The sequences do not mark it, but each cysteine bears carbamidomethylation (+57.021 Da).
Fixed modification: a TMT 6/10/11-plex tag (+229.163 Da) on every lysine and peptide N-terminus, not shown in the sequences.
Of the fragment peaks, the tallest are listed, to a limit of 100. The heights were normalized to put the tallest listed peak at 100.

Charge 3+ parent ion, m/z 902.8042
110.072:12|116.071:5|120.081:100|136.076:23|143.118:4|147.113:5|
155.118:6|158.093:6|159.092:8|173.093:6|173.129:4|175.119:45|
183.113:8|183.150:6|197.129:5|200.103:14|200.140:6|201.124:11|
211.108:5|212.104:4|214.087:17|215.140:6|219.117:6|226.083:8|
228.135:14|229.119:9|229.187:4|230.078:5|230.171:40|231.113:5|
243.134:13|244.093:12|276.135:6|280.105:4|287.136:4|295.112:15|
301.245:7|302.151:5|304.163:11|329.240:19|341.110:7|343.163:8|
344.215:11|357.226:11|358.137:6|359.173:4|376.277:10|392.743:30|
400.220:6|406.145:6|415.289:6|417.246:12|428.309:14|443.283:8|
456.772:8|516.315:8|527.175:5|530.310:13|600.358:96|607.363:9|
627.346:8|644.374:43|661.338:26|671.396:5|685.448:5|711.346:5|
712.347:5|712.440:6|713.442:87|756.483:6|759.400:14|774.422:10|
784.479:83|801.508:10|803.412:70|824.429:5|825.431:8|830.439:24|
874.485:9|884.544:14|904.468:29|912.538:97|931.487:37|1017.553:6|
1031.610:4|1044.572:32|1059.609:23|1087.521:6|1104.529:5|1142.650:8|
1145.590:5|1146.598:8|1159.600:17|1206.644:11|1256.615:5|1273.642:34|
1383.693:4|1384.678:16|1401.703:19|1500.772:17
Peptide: VVGDLAQFM(+15.99)VQNDLTADQVLER
Assignment confidence: near certain
Modified residues: oxidation on M9; Formula: C114[13C]4H193N30[15N]O39S; Calculated mass: 2705.3897 Da; Cleavages seen: 20 of 21; Residues the ladder does not order: G3-D4
Labelled peaks:
| m/z | ion |
|---|---|
| 120.081 | imm. F |
| 158.093 | y1-NH3 |
| 173.093 | internal TA |
| 175.119 | y1 |
| 197.129 | internal LT-H2O |
| 200.103 | internal AQ |
| 200.140 | internal VQ-CO |
| 201.124 | internal DL-CO |
| 215.140 | internal LT |
| 228.135 | internal VQ |
| 229.119 | internal DL |
| 230.078 | internal ND |
| 230.171 | cleaved tag |
| 243.134 | internal LE |
| 244.093 | internal DQ |
| 276.135 | internal QF |
| 287.136 | y2-NH3 |
| 295.112 | internal FM(+15.99) |
| 301.245 | a1 |
| 304.163 | y2 |
| 329.240 | b1 |
| 343.163 | internal NDL |
| 358.137 | internal QND |
| 400.220 | y3-NH3 |
| 417.246 | y3 |
| 428.309 | b2 |
| 516.315 | y4 |
| 600.358 | b4 |
| 627.346 | y5-NH3 |
| 644.374 | y5 |
| 685.448 | a5 |
| 713.442 | b5 |
| 756.483 | a6 |
| 759.400 | y6 |
| 784.479 | b6 |
| 830.439 | y7 |
| 884.544 | a7 |
| 912.538 | b7 |
| 931.487 | y8 |
| 1031.610 | a8 |
| 1044.572 | y9 |
| 1059.609 | b8 |
| 1142.650 | b9-CH4SO |
| 1159.600 | y10 |
| 1206.644 | b9 |
| 1256.615 | y11-NH3 |
| 1273.642 | y11 |
| 1383.693 | y12-H2O |
| 1384.678 | y12-NH3 |
| 1401.703 | y12 |
| 1500.772 | y13 |

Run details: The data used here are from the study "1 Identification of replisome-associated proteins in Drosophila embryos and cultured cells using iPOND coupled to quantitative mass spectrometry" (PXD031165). The origin of the sample is Drosophila melanogaster. The sample: extract: iPOND streptavidin pull-down of EdU-labelled nascent chromatin; multiplexed conditions: EdU pulse and thymidine chase replicates. The proteins underwent trypsin digestion. Peptide fragmentation: HCD.